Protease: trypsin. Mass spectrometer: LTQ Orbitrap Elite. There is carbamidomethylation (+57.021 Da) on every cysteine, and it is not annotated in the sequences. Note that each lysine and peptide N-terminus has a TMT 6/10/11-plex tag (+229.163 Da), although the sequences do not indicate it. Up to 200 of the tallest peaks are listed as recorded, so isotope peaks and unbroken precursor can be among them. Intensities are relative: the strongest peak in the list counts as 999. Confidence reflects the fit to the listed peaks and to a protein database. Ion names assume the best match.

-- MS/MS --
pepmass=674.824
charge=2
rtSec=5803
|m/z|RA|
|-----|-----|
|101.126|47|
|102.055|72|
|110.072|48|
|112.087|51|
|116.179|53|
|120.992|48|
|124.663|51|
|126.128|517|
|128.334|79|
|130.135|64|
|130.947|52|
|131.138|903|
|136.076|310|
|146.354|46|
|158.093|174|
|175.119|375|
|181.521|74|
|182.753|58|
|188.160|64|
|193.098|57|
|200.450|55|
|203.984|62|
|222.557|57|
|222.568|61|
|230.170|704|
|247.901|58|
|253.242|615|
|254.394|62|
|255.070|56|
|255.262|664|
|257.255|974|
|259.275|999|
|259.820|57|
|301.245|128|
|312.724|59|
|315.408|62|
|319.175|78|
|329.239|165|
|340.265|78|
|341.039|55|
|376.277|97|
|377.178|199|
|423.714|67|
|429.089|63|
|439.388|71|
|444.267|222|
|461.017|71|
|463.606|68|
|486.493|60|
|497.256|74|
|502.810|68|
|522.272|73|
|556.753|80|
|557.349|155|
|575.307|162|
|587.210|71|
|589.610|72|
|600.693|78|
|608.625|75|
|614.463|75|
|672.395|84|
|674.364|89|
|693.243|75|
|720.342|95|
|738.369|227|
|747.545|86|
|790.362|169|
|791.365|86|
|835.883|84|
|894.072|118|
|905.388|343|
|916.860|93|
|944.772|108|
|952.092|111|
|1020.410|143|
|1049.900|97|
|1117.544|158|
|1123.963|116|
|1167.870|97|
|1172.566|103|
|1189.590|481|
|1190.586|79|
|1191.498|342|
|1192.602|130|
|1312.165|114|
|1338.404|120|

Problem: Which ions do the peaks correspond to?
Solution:
175.119	y1
319.175	y3
905.388	y7
1020.410	y8
329.239	b1
444.267	b2
575.307	b3
738.369	b4
158.093	y1-NH3
301.245	a1
102.055	Imm-E
112.087	Imm-R-NH3
136.076	Imm-Y
230.170	cleaved tag
126.128	tag reporter
130.135	tag reporter
131.138	tag reporter

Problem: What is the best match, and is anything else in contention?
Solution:
- VDMYYEGSR (prob. 0.98)